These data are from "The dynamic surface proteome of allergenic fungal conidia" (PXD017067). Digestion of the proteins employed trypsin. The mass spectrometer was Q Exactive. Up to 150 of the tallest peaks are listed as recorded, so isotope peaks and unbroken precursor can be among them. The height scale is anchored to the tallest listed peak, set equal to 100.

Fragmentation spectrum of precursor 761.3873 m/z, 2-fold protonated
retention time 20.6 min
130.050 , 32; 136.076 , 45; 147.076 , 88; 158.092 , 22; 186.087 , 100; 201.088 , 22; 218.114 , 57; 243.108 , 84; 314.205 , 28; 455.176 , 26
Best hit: NAGIATSRDGVYVAQ (likely)
Precursor neutral mass: 1520.760 Da
Peak labels:
y1+ 147.08
y2+ 218.11
b2+ 186.09
b3+ 243.11
y1-NH3+ 130.05
y2-NH3+ 201.09
a2+ 158.09
Imm-Y 136.08